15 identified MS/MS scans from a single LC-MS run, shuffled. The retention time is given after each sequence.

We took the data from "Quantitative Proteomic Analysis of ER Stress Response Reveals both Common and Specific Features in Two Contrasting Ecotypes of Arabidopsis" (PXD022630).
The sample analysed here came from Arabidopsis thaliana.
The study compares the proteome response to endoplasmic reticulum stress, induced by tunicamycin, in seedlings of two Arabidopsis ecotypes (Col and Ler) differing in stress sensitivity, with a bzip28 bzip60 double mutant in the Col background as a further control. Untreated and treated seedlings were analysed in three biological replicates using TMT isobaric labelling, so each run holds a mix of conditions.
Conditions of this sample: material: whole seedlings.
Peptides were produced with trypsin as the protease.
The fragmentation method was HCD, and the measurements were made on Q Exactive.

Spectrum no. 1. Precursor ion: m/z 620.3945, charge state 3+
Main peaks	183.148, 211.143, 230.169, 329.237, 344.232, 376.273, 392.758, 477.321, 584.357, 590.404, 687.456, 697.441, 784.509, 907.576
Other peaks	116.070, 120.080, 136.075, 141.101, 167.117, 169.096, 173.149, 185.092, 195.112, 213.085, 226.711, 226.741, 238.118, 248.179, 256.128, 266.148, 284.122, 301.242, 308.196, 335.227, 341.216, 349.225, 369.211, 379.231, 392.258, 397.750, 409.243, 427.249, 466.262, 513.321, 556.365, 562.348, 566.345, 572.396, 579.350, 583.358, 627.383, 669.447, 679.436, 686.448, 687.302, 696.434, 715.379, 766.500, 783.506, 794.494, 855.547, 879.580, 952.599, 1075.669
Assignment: (+229.16)-VPSALPLPAPPLTK(+229.16)
Assignment confidence: 99%
Runners-up: none
Annotation:
* 392.758 = y5++
* 697.441 = b5
* 687.456 = y4
* 584.357 = b4
* 784.509 = y5
* 477.321 = y2
* 329.237 = b1
* 344.232 = y4++
* 183.148 = internal-LP-CO
* 230.169 = tag ion
* 907.576 = b7
* 590.404 = y3
* 376.273 = y1
* 211.143 = internal-LP
* 169.096 = internal-PA
* 141.101 = internal-PA-CO
* 301.242 = a1
* 952.599 = y7
* 669.447 = y4-H2O
* 556.365 = a4
* 335.227 = y4-H2O++
* 879.580 = a7
* 794.494 = b6
* 308.196 = internal-PLP
* 256.128 = internal-PSA
* 855.547 = y6
* 513.321 = b3
* 369.211 = internal-PSAL
* 195.112 = internal-PP
* 566.345 = b4-H2O
* 1075.669 = b9
* 379.231 = internal-PLPA
* 579.350 = internal-PSALPL
* 466.262 = internal-PSALP
* 679.436 = b5-H2O
* 766.500 = y5-H2O
* 167.117 = internal-PP-CO
* 185.092 = internal-PS
* 266.148 = internal-PAP
* 238.118 = internal-PSA-H2O
* 409.243 = internal-PPLT
* 572.396 = y3-H2O
RT: 43.2 min

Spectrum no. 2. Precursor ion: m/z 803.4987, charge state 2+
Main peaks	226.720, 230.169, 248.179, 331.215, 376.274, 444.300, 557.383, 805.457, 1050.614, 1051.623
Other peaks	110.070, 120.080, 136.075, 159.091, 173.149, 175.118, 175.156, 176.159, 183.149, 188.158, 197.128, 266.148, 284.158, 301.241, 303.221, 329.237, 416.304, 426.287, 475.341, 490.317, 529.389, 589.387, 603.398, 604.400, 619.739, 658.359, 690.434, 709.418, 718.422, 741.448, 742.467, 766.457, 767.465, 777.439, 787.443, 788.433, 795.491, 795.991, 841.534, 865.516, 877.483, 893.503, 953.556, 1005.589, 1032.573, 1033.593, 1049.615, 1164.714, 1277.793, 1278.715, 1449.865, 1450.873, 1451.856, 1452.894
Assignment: (+229.16)-TLLPSVYLNK(+229.16)
Assignment confidence: 99%
Runners-up: none
Annotation:
* 230.169 = tag ion
* 376.274 = y1
* 444.300 = b2
* 331.215 = b1
* 557.383 = b3
* 490.317 = y2
* 136.075 = immonium Y
* 1049.615 = y7
* 303.221 = a1
* 416.304 = a2
* 529.389 = a3
* 603.398 = y3
* 766.457 = y4
* 1032.573 = y7-NH3
* 284.158 = internal-PSV
* 1033.593 = y7-NH3 13C
* 865.516 = y5
* 426.287 = b2-H2O
* 266.148 = internal-PSV-H2O
RT: 37.2 min

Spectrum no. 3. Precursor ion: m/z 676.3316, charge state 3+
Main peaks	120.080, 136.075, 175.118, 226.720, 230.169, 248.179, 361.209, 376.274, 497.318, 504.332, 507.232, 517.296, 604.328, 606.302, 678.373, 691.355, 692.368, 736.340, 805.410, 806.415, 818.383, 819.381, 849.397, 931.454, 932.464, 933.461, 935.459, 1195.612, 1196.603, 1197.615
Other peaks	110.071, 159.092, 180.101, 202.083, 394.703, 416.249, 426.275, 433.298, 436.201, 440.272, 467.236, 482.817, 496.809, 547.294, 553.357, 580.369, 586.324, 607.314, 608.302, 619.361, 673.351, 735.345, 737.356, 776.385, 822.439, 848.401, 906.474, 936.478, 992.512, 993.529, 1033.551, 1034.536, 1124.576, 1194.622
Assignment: (+229.16)-WTSSNQVLM(+15.99)EVAC(+57.02)TR
Assignment confidence: 99%
Runners-up: none
Annotation:
* 230.169 = tag ion
* 933.461 = b6
* 805.410 = b5
* 931.454 = y8-CH4SO
* 691.355 = b4
* 604.328 = b3
* 606.302 = y5
* 507.232 = y4
* 818.383 = y7-CH4SO
* 175.118 = y1
* 692.368 = b4 13C
* 517.296 = b2
* 735.345 = y6
* 416.249 = b1
* 673.351 = b4-H2O
* 607.314 = y5 13C
* 159.092 = immonium W
* 436.201 = y3
RT: 30.2 min

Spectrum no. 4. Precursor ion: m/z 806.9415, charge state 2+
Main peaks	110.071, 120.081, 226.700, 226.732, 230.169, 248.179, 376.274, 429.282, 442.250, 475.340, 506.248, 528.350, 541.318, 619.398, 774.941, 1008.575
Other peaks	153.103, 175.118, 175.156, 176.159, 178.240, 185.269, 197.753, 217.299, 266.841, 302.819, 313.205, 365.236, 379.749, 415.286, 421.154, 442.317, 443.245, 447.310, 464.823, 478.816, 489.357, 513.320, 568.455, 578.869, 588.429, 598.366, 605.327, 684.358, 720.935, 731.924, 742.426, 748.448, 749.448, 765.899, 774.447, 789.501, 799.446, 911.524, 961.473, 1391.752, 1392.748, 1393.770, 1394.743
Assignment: (+229.16)-M(+15.99)EVPYC(+57.02)IVK(+229.16)
Assignment confidence: 99%
Runners-up: none
Annotation:
* 774.941 = p-CH4SO++
* 230.169 = tag ion
* 376.274 = y1
* 1008.575 = y6
* 442.250 = b2-CH4SO
* 541.318 = b3-CH4SO
* 506.248 = b2
* 475.340 = y2
* 748.448 = y4
* 911.524 = y5
* 605.327 = b3
* 588.429 = y3
* 961.473 = b6-CH4SO
* 684.358 = b4-H2O
RT: 26.1 min

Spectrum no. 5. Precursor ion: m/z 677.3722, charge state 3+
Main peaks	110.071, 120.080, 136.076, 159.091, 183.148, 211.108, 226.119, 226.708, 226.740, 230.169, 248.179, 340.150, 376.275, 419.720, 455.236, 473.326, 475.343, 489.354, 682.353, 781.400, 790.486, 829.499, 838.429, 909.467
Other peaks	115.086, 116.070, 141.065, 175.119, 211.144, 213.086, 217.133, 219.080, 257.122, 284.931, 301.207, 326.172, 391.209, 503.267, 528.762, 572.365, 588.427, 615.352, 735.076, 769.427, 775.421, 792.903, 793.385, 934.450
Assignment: (+229.16)-M(+15.99)ASFVGAM(+15.99)AISDLVK(+229.16)
Assignment confidence: 99%
Runners-up: none
Annotation:
* 376.275 = y1
* 230.169 = tag ion
* 120.080 = immonium F
* 790.486 = y5
* 838.429 = b6
* 475.343 = y2
* 909.467 = b7
* 588.427 = y3
RT: 39.4 min

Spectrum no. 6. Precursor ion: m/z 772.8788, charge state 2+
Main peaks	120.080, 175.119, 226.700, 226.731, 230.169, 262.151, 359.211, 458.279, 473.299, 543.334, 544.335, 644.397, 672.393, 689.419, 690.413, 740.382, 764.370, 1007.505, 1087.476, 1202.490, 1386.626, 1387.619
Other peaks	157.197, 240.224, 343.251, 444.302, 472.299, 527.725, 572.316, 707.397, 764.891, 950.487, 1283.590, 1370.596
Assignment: (+229.16)-LDNYSGAGFESR
Assignment confidence: 99%
Runners-up: none
Annotation:
* 230.169 = tag ion
* 262.151 = y2
* 175.119 = y1
* 1087.476 = y10
* 544.335 = a3
* 458.279 = b2
* 1007.505 = b8
* 120.080 = immonium F
* 1202.490 = y11
* 764.370 = p-NH3++
* 1370.596 = b11
* 950.487 = b7
* 343.251 = b1
* 572.316 = b3
* 1283.590 = b10
RT: 17.6 min

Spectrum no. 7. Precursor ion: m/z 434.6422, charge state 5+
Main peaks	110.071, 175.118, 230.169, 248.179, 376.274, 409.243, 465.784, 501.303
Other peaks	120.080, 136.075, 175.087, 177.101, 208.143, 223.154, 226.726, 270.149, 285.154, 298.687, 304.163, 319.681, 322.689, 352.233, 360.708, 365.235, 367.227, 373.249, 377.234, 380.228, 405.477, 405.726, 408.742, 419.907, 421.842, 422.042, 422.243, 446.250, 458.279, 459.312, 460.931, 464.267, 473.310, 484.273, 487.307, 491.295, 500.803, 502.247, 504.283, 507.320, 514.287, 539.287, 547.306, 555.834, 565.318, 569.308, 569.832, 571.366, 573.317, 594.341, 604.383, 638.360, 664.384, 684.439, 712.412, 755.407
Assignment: (+229.16)-DK(+229.16)DLAHIEEHM(+15.99)K(+229.16)
Assignment confidence: 98%
Runners-up: none
Annotation:
* 110.071 = immonium H
* 409.243 = b3++
* 376.274 = y1
* 501.303 = b5++
* 230.169 = tag ion
* 465.784 = b4++
* 569.832 = b6++
* 459.312 = y2-CH4SO
* 422.243 = p-CH4SO^5 13C2
* 460.931 = b8+++
* 421.842 = p-CH4SO^5
* 422.042 = p-CH4SO^5 13C
* 684.439 = b2-H2O
RT: 16.2 min

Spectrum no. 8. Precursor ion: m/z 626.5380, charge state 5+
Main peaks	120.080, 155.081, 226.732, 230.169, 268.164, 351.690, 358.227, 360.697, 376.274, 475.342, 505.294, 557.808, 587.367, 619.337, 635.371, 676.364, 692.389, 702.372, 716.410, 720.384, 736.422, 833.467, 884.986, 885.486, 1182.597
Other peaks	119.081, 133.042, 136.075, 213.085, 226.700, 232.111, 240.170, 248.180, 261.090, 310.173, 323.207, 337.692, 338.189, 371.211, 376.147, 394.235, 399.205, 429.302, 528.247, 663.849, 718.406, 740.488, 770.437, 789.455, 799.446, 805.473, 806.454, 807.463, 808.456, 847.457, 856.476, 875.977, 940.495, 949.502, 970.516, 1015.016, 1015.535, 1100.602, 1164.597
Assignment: (+229.16)-QFNTIPGLMEGTAK(+229.16)PDYATC(+57.02)VK(+229.16)
Assignment confidence: 99%
Runners-up: none
Annotation:
* 720.384 = b4
* 376.274 = y1
* 155.081 = internal-PG
* 230.169 = tag ion
* 268.164 = internal-IPG
* 619.337 = b3
* 475.342 = y2
* 702.372 = b4-H2O
* 635.371 = y3
* 358.227 = b1
* 833.467 = b5
* 505.294 = b2
* 736.422 = y4
* 1182.597 = y8
* 885.486 = y12++ 13C
* 692.389 = a4
* 120.080 = immonium F
* 884.986 = y12++
* 587.367 = internal-GTAK(+229.16)
* 949.502 = y13++
* 136.075 = immonium Y
* 213.085 = internal-PD
* 970.516 = y6
* 528.247 = internal-PGLME
* 847.457 = y11-H2O++
* 133.042 = immonium C(cam)
* 770.437 = y9++
* 1015.016 = y14++
* 856.476 = y11++
* 805.473 = a5
* 261.090 = internal-ME
* 807.463 = y5
* 376.147 = internal-PDY
* 718.406 = y4-H2O
* 789.455 = y5-H2O
* 399.205 = internal-PGLM
* 808.456 = y5 13C
* 940.495 = y13-H2O++
* 875.977 = y12-H2O++
* 1164.597 = y8-H2O
* 429.302 = internal-AK(+229.16)
RT: 35.3 min

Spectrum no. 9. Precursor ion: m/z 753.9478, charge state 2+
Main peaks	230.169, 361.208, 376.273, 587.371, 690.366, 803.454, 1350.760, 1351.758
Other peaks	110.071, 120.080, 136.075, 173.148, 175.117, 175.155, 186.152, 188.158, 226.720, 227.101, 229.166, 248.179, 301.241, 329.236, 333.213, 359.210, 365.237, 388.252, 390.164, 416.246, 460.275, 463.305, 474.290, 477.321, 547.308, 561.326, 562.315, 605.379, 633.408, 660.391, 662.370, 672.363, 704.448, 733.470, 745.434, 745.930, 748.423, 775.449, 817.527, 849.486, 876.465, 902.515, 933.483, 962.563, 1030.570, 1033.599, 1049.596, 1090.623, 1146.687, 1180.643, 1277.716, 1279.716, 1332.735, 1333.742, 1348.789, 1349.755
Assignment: (+229.16)-MISELVQTK(+229.16)
Assignment confidence: 99%
Runners-up: none
Annotation:
* 230.169 = tag ion
* 376.273 = y1
* 690.366 = b4
* 361.208 = b1
* 803.454 = b5
* 587.371 = y3-H2O
* 605.379 = y3
* 477.321 = y2
* 902.515 = b6
* 1033.599 = y7
* 704.448 = y4
* 474.290 = b2
* 333.213 = a1
* 1146.687 = y8
* 745.930 = p-NH3++ 13C
* 1030.570 = b7
* 561.326 = b3
* 817.527 = y5
* 662.370 = a4
* 745.434 = p-NH3++
* 775.449 = a5
Likely also present: (+229.16)-VMSLTDGLSK(+229.16) (2+, m/z 754.94): b2 460.275, y2 463.305, b3 547.308, y4 633.408, b4 660.391, y6 849.486, b6 876.465, b7 933.483, y7 962.563, y8 1049.596, y9 1180.643
RT: 31.1 min

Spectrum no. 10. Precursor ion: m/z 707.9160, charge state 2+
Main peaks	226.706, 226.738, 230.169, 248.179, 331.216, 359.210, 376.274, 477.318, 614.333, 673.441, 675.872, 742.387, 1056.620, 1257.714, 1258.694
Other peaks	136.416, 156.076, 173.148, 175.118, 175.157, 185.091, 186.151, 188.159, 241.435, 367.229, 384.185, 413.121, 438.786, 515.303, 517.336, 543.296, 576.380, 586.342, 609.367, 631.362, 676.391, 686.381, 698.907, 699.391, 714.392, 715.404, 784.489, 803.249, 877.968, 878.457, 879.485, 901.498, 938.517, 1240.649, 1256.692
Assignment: (+229.16)-EPSAQPVTK(+229.16)
Assignment confidence: 99%
Runners-up: none
Annotation:
* 230.169 = tag ion
* 673.441 = y4
* 359.210 = b1
* 331.216 = a1
* 1056.620 = y8
* 742.387 = b5
* 376.274 = y1
* 477.318 = y2
* 614.333 = b4
* 699.391 = p-NH3++
* 384.185 = internal-PSAQ
* 586.342 = a4
* 515.303 = a3
* 938.517 = b7
* 714.392 = a5
* 698.907 = p-H2O++
* 543.296 = b3
* 576.380 = y3
* 185.091 = internal-PS
RT: 9.8 min

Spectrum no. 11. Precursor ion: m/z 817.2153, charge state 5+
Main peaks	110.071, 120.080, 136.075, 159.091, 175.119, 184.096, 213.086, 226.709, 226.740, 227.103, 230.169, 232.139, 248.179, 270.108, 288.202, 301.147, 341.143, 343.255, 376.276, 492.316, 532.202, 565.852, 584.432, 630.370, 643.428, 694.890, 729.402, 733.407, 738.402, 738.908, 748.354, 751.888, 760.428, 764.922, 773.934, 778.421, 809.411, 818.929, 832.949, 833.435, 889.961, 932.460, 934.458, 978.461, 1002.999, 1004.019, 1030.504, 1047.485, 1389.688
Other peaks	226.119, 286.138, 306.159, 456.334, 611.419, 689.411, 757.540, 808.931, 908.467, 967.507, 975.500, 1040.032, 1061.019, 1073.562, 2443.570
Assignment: (+229.16)-K(+229.16)GLPEFEESAPDGFDPENPYK(+229.16)DPVAMVEMR
Assignment confidence: 99%
Runners-up: none
Annotation:
* 230.169 = tag ion
* 630.370 = b7++
* 694.890 = b8++
* 120.080 = immonium F
* 932.460 = y8
* 738.908 = b9++ 13C
* 729.402 = b9-H2O++
* 1002.999 = y15++
* 738.402 = b9++
* 832.949 = y12++
* 773.934 = b10++
* 764.922 = b10-H2O++
* 532.202 = internal-PDGFD
* 492.316 = b5++
* 175.119 = y1
* 565.852 = b6++
* 136.075 = immonium Y
* 733.407 = internal-PYK(+229.16)D
* 889.961 = y13++
* 341.143 = internal-PEN
* 270.108 = internal-PDG
* 1047.485 = y9
* 306.159 = y2
* 757.540 = b3
* 908.467 = b13++
RT: 39.4 min

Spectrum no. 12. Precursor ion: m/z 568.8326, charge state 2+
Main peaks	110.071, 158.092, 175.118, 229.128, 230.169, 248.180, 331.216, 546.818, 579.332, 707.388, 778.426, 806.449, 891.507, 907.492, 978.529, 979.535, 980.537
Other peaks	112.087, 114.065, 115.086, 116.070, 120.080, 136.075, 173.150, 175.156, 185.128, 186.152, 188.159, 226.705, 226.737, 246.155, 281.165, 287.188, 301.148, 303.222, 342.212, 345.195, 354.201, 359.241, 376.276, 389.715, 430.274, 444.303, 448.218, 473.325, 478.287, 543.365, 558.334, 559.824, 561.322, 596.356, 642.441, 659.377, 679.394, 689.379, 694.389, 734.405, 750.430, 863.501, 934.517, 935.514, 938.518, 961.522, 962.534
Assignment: (+229.16)-TFTQALAR
Assignment confidence: 99%
Runners-up: none
Annotation:
* 175.118 = y1
* 778.426 = b5
* 230.169 = tag ion
* 707.388 = b4
* 806.449 = y7
* 158.092 = y1-NH3
* 331.216 = b1
* 891.507 = b6
* 579.332 = b3
* 229.128 = y2-NH3
* 478.287 = b2
* 962.534 = b7
* 303.222 = a1
* 112.087 = immonium R-NH3
* 659.377 = y6
* 750.430 = a5
* 679.394 = a4
* 561.322 = b3-H2O
* 559.824 = p-H2O++
* 558.334 = y5
* 246.155 = y2
* 120.080 = immonium F
* 430.274 = y4
* 301.148 = internal-TQA
* 185.128 = internal-AL
* 689.379 = b4-H2O
* 342.212 = y3-NH3
* 448.218 = internal-FTQA
* 359.241 = y3
RT: 17.1 min

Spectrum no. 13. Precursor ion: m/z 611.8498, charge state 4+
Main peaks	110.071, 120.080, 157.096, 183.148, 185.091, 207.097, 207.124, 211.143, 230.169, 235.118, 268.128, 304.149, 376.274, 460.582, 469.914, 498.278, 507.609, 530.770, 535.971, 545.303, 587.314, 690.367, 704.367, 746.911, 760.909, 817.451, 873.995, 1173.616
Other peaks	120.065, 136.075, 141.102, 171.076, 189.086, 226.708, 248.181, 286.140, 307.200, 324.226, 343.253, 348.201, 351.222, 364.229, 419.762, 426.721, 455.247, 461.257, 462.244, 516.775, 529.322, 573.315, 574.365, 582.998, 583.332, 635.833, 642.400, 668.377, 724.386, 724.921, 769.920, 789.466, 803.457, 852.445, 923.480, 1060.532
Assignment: (+229.16)-LEDHQAHLPHLILPLLAPST
Assignment confidence: 99%
Runners-up: none
Annotation:
* 704.367 = b10++
* 469.914 = b10+++
* 507.609 = b11+++
* 304.149 = y3
* 185.091 = internal-PS
* 760.909 = b11++
* 817.451 = b12++
* 183.148 = internal-LP-CO
* 1173.616 = b8
* 211.143 = internal-LP
* 157.096 = internal-PS-CO
* 530.770 = b7++
* 545.303 = b12+++
* 873.995 = b13++
* 235.118 = internal-PH
* 110.071 = immonium H
* 207.124 = internal-PH-CO
* 230.169 = tag ion
* 207.097 = y2
* 1060.532 = b7
* 324.226 = internal-ILP
* 583.332 = b13+++ 13C
* 582.998 = b13+++
* 120.065 = y1
* 923.480 = b6
* 635.833 = b9++
* 348.201 = internal-HLP
* 189.086 = y2-H2O
* 343.253 = b1
* 426.721 = b5++
* 574.365 = internal-PHLIL
* 286.140 = y3-H2O
* 724.386 = b4
* 852.445 = b5
* 462.244 = b6++
* 364.229 = internal-HLI
RT: 42.1 min

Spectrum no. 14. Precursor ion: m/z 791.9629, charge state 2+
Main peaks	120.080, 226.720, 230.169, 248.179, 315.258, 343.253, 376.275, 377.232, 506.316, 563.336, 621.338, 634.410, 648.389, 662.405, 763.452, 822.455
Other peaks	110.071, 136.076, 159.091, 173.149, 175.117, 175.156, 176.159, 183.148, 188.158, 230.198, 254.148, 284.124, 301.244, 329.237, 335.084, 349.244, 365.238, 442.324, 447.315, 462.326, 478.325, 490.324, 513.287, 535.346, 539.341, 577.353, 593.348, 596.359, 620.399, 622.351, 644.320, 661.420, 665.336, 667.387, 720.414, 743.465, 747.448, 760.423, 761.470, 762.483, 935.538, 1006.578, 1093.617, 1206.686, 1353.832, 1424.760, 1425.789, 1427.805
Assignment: (+229.16)-FISALPEGYK(+229.16)
Assignment confidence: 99%
Runners-up: none
Annotation:
* 230.169 = tag ion
* 822.455 = y5
* 376.275 = y1
* 648.389 = b4
* 120.080 = immonium F
* 377.232 = b1
* 761.470 = b5
* 577.353 = b3
* 596.359 = y3
* 490.324 = b2
* 743.465 = b5-H2O
* 136.076 = immonium Y
* 1093.617 = y8
* 349.244 = a1
* 935.538 = y6
* 762.483 = b5 13C
* 1206.686 = y9
* 539.341 = y2
* 1006.578 = y7
* 620.399 = a4
* 462.326 = a2
* 284.124 = internal-PEG
RT: 34.2 min

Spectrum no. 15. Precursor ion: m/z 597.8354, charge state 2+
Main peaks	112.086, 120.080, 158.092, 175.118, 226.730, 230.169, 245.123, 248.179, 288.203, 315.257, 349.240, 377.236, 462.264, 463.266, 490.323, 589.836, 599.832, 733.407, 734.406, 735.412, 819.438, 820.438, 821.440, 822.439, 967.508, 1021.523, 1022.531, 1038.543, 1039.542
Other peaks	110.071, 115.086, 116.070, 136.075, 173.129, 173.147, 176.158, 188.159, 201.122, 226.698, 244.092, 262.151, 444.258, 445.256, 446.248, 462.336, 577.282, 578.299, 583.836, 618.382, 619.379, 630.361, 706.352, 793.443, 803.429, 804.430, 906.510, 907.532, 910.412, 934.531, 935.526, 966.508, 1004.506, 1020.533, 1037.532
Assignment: (+229.16)-FLQDSLSR
Assignment confidence: 99%
Runners-up: none
Annotation:
* 230.169 = tag ion
* 175.118 = y1
* 462.264 = y4
* 377.236 = b1
* 820.438 = b5
* 245.123 = y2-NH3
* 158.092 = y1-NH3
* 733.407 = b4
* 120.080 = immonium F
* 490.323 = b2
* 349.240 = a1
* 112.086 = immonium R-NH3
* 618.382 = b3
* 1020.533 = b7
* 262.151 = y2
* 444.258 = y4-H2O
* 577.282 = y5
* 462.336 = a2
RT: 21.9 min